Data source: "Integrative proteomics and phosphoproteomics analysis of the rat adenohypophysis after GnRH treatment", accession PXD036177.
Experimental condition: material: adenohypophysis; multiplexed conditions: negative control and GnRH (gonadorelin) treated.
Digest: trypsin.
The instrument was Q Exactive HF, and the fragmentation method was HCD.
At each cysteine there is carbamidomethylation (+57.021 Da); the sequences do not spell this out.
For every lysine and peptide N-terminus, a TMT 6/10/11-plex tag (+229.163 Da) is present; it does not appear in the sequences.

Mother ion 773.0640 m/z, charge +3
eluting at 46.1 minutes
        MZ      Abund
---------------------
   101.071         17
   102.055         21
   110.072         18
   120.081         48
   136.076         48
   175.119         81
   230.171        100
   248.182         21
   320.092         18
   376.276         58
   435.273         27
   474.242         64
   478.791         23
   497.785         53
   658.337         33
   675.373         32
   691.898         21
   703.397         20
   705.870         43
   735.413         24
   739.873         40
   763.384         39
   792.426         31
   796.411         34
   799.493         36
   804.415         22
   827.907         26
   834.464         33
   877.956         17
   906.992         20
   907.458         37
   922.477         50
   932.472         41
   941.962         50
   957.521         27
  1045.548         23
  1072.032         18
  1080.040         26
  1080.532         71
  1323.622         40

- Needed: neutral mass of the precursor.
  2316.170 Da. Working: subtract the proton mass 1.00728 from the m/z, then multiply by 3.

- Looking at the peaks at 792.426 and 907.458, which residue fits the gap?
  Observed difference: 115.032. Matching residue: aspartate (D). Residue mass: 115.027.

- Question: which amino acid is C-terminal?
  Arginine, i.e. R.

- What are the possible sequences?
  EDYKPFGDDEVELFR [very high]

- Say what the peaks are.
  - imm E, 102.055
- imm F, 120.081
- imm Y, 136.076
- y1, 175.119
- intact tag, 230.171
- y3, 435.273
- b2, 474.242
- b4^2+, 497.785
- b8^2+, 705.870
- b9^2+, 763.384
- y6, 792.426
- b10^2+, 827.907
- y7, 907.458
- y13^2+, 922.477
- b12^2+, 941.962
- b14^2+, 1072.032
- y11, 1323.622

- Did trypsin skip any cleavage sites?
  It has none.